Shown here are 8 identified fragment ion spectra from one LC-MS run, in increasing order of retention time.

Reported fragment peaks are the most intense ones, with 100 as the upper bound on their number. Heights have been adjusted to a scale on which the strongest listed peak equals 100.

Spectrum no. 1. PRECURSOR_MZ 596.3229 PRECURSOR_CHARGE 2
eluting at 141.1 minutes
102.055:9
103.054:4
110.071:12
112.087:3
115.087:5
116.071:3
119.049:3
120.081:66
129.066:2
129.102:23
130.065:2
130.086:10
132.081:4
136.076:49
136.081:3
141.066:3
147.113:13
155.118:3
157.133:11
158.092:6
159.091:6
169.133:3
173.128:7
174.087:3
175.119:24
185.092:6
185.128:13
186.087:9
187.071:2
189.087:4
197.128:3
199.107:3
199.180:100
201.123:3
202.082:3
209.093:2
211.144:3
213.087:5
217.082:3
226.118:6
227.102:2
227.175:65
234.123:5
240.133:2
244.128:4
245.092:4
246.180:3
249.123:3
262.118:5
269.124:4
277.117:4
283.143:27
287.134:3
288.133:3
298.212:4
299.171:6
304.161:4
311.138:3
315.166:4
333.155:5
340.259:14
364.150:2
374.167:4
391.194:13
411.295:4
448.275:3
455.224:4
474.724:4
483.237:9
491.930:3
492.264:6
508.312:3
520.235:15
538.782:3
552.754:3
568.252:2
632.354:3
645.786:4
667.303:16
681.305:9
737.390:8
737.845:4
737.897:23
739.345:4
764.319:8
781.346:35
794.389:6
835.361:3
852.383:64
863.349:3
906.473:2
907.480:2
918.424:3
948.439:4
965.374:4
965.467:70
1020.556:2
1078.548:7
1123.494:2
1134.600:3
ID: LLLANFESER
Posterior probability: 0.99
Runners-up: none in contention
What each peak is:
imm(E)	102.06
imm(R-17)	112.09
imm(F)	120.08
internal LA-28	157.13
y1-17	158.09
y1	175.12
internal LA	185.13
internal AN	186.09
internal ES-28	189.09
a2	199.18
internal ES	217.08
b2	227.18
internal NF-28	234.12
internal FE-28	249.12
internal NF	262.12
internal FE	277.12
y2-17	287.13
internal LLA	298.21
internal LAN	299.17
y2	304.16
internal ANF	333.16
b3	340.26
internal FES	364.15
y3-17	374.17
y3	391.19
b4	411.30
y8-17^2	474.72
y8^2	483.24
b5-17	508.31
y4	520.24
y5	667.30
y6-17	764.32
y6	781.35
y7-17	835.36
y7	852.38
y8-17	948.44
y8	965.47
y9	1078.55

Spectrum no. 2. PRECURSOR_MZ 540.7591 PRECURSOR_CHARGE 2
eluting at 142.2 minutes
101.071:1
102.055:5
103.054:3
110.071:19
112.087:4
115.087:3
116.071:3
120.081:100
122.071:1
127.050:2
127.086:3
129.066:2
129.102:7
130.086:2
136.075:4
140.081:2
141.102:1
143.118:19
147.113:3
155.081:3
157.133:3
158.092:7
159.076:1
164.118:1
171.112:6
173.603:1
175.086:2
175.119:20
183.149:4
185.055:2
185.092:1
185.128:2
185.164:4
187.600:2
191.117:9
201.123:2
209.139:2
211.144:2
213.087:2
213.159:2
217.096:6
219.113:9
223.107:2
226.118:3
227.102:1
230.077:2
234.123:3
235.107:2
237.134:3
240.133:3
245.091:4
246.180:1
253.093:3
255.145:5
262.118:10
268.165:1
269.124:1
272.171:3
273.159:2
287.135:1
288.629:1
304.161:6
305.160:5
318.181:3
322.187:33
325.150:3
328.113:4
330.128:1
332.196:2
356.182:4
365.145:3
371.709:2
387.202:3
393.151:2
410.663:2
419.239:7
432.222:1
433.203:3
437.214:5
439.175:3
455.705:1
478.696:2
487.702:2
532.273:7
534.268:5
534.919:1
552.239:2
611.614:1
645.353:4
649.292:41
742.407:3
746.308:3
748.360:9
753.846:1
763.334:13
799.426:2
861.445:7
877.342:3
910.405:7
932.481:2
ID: GLFNPDDFR
Posterior probability: 0.99
Runners-up: none in contention
What each peak is:
imm(R-17)	112.09
imm(F)	120.08
a2	143.12
y1-17	158.09
b2	171.11
y1	175.12
internal PD-28	185.09
internal PD	213.09
internal FN-28	234.12
internal FN	262.12
y2-17	305.16
b3	318.18
y2	322.19
y5^2	325.15
internal PDD	328.11
b4	432.22
y3	437.21
y7^2	455.71
y4	552.24
y5	649.29
y6-17	746.31
y6	763.33
y7	910.41

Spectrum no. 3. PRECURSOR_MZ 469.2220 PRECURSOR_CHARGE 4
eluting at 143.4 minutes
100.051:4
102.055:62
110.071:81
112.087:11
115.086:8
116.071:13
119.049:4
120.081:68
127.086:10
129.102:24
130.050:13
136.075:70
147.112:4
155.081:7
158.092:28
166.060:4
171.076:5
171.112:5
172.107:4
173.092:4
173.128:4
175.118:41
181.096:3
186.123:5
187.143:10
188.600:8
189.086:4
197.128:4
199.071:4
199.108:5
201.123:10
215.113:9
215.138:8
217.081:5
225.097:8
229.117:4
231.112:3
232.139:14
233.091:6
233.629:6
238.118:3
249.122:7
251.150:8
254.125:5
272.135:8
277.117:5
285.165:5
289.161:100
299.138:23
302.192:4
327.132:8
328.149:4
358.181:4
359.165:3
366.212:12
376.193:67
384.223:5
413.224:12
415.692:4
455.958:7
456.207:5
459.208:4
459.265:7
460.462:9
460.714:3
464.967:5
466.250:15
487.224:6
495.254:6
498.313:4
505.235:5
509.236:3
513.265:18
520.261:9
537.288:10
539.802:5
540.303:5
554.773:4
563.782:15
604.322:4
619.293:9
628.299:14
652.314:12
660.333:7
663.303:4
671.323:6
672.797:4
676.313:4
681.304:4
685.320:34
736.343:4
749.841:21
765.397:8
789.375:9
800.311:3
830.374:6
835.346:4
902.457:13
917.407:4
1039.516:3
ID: KGPTEFEIHSENESGGR
Posterior probability: 0.99
Runners-up: none in contention
What each peak is:
imm(E)	102.06
imm(H)	110.07
imm(R-17)	112.09
imm(F)	120.08
internal GP-28	127.09
internal GP	155.08
y1-17	158.09
internal PT-28	171.11
y1	175.12
internal PT-18	181.10
b2	186.12
y4^2	188.60
internal SE-28	189.09
internal SE-18	199.07
internal PT	199.11
y2-17	215.11
internal SE	217.08
internal HS	225.10
y2	232.14
internal EF-28	249.12
internal IH	251.15
y3-17	272.14
internal EF	277.12
y3	289.16
internal PTE	328.15
y4-18	358.18
y4-17	359.17
b4-18	366.21
y4	376.19
b4	384.22
prec-17^4	464.97
y5-18	487.22
b5-18	495.25
y5	505.24
b5	513.27
b9^2	520.26
b10-18^2	554.77
b10^2	563.78
b11-18^2	619.29
b11^2	628.30
b6	660.33
y12-17^2	672.80
b12-18^2	676.31
y12^2	681.30
b12^2	685.32
b13^2	749.84
b7	789.38
y8	835.35
b8	902.46
b9	1039.52

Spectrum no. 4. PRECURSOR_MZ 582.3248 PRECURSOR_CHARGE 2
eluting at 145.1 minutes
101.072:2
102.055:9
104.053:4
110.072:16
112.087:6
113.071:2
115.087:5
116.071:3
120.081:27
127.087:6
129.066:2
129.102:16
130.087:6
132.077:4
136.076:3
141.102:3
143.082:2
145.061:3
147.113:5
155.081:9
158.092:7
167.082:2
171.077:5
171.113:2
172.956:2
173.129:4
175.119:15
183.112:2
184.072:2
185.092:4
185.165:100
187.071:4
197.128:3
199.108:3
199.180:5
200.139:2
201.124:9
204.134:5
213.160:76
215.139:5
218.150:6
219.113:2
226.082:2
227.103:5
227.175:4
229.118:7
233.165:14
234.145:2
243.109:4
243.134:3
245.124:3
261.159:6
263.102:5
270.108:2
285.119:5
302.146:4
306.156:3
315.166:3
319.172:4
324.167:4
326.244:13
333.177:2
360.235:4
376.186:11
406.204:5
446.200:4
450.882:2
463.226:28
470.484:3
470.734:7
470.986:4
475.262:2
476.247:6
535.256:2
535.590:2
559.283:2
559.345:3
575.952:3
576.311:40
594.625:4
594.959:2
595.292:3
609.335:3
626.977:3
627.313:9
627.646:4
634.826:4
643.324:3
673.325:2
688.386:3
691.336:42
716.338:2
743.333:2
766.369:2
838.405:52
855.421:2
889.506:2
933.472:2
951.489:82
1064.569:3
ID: VILFDLGSGSR
Posterior probability: 0.99
Runners-up: none in contention
What each peak is:
imm(R-17)	112.09
imm(F)	120.08
internal GS	145.06
y1-17	158.09
internal LG	171.11
y1	175.12
a2	185.17
internal IL-28	199.18
internal DL-28	201.12
b2	213.16
internal IL	227.18
internal DL	229.12
internal LF-28	233.17
y2-17	245.12
internal LF	261.16
internal FD	263.10
y3-17	302.15
internal LGSG	315.17
y3	319.17
b3	326.24
internal LFD	376.19
y4	406.20
y5-17	446.20
y5	463.23
y9^2	476.25
y6-17	559.28
y6	576.31
y7-18	673.33
y7	691.34
y8	838.41
y9-18	933.47
y9	951.49
y10	1064.57
Likely co-fragmented peptide: VSHVSTGGGASLELLEGK [z=3] - y1 147.11, y2 204.13, b3 324.17, y3 333.18, y5 559.35, y6 688.39

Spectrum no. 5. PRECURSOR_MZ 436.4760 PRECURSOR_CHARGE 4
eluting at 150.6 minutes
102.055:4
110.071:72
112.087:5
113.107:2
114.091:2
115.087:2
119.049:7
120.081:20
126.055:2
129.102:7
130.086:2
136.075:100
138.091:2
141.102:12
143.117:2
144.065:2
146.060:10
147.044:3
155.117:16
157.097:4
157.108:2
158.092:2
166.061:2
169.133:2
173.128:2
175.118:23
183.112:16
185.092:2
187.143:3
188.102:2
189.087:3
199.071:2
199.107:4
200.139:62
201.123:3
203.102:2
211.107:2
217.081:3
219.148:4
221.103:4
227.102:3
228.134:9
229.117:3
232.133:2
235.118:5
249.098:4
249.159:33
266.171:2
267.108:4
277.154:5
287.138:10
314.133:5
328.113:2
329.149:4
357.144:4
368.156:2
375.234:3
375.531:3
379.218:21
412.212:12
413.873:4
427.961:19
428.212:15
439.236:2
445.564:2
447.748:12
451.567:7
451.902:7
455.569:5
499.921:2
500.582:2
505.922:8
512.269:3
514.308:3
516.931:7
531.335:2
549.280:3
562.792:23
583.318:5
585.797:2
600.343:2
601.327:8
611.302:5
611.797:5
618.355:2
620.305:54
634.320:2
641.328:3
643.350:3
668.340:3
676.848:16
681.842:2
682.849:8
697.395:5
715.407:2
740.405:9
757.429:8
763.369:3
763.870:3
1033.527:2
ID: NIYLDTEHPESLRR
Posterior probability: 0.99
Runners-up: none in contention
What each peak is:
imm(E)	102.06
imm(H)	110.07
imm(R-17)	112.09
imm(Y)	136.08
y1-18	157.11
y1-17	158.09
internal SL-28	173.13
y1	175.12
internal SL-18	183.11
internal DT-28	189.09
internal DT-18	199.07
internal PE-28	199.11
a2	200.14
internal SL	201.12
b2-17	211.11
internal DT	217.08
internal PE	227.10
b2	228.13
internal LD	229.12
internal HP	235.12
internal EH-18	249.10
internal IY-28	249.16
y4^2	266.17
internal EH	267.11
internal IY	277.15
internal PES	314.13
internal TEH	368.16
y9^3	375.53
y6^2	379.22
y10^3	413.87
y7-17^2	439.24
y7^2	447.75
y11^3	451.57
y11^3 isotope	451.90
y12^3	505.92
y8^2	512.27
y4-17	514.31
y4	531.34
y9^2	562.79
internal PESLR	583.32
y10-18^2	611.30
y10-17^2	611.80
y10^2	620.31
y5-17	643.35
y11-17^2	668.34
y11^2	676.85
y6-17	740.41
y6	757.43

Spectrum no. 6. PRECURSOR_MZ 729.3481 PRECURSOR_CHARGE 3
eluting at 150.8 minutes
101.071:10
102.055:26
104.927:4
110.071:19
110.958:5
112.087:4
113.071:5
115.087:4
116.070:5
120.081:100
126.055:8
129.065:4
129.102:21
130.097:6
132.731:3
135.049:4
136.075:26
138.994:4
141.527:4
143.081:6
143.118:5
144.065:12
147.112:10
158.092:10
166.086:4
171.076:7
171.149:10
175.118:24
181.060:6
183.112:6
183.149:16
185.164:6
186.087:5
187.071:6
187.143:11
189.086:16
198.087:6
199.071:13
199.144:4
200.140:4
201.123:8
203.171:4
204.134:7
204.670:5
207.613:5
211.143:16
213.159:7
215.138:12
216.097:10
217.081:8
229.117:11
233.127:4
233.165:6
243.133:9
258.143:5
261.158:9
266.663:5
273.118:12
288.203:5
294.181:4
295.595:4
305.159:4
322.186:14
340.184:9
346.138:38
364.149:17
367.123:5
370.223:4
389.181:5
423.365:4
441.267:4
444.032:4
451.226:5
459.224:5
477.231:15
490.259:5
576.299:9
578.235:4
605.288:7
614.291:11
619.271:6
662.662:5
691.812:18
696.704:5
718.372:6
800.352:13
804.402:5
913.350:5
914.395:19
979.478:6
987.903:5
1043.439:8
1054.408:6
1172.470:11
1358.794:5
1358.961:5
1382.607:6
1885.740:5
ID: DTFLVVEPLEENGEYEFR
Posterior probability: 0.99
Runners-up: none in contention
What each peak is:
imm(E)	102.06
imm(R-17)	112.09
imm(F)	120.08
imm(Y)	136.08
y1-17	158.09
internal VV-28	171.15
y1	175.12
internal PL-28	183.15
internal LV-28	185.16
internal GE	187.07
a2	189.09
b2-18	199.07
internal VV	199.14
internal VE-28	201.12
internal PL	211.14
internal LV	213.16
internal LE-28	215.14
b2	217.08
internal VE	229.12
internal FL-28	233.17
internal LE	243.13
internal FL	261.16
y2-17	305.16
y2	322.19
internal EPL	340.18
b3-18	346.14
b3	364.15
internal LVVE	441.27
y3	451.23
b4-18	459.22
b4	477.23
b5	576.30
y9-17^2	578.24
y4	614.29
y11^2	691.81
y6	800.35
b7	804.40
y7	914.40
y8	1043.44
y9	1172.47
y11	1382.61

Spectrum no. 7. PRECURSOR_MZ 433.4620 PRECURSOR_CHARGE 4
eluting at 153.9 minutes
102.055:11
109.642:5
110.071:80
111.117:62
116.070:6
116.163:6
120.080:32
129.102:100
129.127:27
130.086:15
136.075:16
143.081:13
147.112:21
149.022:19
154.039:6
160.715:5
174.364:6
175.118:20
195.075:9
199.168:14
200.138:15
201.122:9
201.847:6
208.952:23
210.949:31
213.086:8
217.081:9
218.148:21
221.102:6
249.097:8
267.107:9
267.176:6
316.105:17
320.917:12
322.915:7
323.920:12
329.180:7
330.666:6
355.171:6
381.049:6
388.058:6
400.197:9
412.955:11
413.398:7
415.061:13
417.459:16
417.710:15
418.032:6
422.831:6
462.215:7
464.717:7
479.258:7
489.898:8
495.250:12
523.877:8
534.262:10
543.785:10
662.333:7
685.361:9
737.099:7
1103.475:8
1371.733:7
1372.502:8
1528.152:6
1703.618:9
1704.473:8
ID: AKVDEM[+15.9949]LEHVTDEAK
Posterior probability: 0.99
Runners-up: none in contention
What each peak is:
imm(E)	102.06
imm(H)	110.07
y1-18	129.10
y1-17	130.09
y1	147.11
b2	200.14
y2-17	201.12
y2	218.15
y3-18	329.18
y7^2	400.20
prec-64^4	417.46
prec-64^4 isotope	417.71
y4	462.22
y8^2	464.72
internal LEHV	479.26
y6	662.33

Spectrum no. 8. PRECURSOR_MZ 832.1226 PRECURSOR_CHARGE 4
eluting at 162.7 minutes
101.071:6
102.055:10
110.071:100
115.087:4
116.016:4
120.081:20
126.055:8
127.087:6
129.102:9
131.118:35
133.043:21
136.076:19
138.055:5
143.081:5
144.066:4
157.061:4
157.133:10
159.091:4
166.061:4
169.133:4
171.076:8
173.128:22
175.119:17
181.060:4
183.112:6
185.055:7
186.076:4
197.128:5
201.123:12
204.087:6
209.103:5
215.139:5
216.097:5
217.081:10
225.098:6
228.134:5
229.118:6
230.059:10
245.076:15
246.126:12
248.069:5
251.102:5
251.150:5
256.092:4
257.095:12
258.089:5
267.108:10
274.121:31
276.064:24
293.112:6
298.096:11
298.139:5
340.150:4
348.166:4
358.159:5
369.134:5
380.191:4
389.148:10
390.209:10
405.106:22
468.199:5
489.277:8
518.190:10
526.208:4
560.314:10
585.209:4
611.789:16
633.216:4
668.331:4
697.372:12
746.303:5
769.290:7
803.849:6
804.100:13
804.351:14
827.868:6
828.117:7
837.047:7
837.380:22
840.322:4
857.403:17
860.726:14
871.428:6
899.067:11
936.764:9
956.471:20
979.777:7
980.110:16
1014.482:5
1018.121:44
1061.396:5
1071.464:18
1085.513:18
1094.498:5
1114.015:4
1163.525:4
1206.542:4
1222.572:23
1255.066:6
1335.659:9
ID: IC[+57.0215]DELDAPSHC[+57.0215]TADYEIIHEVC[+57.0215]HAVSQR
Posterior probability: 0.99
Runners-up: none in contention
What each peak is:
imm(Q)	101.07
imm(E)	102.06
imm(H)	110.07
imm(C(cam))	133.04
imm(Y)	136.08
y1	175.12
internal LD-28	201.12
internal HA	209.10
internal SQ	216.10
internal DE-28	217.08
internal SH	225.10
internal LD	229.12
internal DE	245.08
a2	246.13
internal C[+57.0215]D-28	248.07
internal IH	251.15
internal HE	267.11
b2	274.12
internal C[+57.0215]D	276.06
internal YE	293.11
internal HC[+57.0215]	298.10
internal DEL-18	340.15
internal DEL	358.16
internal C[+57.0215]HA	369.13
internal IHE	380.19
b3	389.15
y3	390.21
internal C[+57.0215]DE	405.11
internal VC[+57.0215]HA	468.20
y4	489.28
b4	518.19
internal HEVC[+57.0215]	526.21
y5	560.31
y10^2	611.79
y11^2	668.33
y6	697.37
b6	746.30
y27^4	803.85
y27^4 isotope	804.10
y27^4 2nd isotope	804.35
prec-17^4	827.87
prec-17^4 isotope	828.12
y21^3	837.05
y21^3 isotope	837.38
y7	857.40
y22^3	860.73
y23^3	899.07
y24^3	936.76
y8	956.47
y25^3	979.78
y25^3 isotope	980.11
y17^2	1014.48
y26^3	1018.12
y27^3	1071.46
y9	1085.51
y18^2	1094.50
y20^2	1206.54
y10	1222.57
y21^2	1255.07
y11	1335.66

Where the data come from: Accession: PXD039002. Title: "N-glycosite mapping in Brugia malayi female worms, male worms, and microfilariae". The sample comes from Brugia malayi. Sample details: material: whole worms; time: adult male; treatment: PNGase F deglycosylation in 18O water; extract: total tryptic peptides (no enrichment). The peptides come from proteins digested with trypsin. Instrument of acquisition: Q Exactive.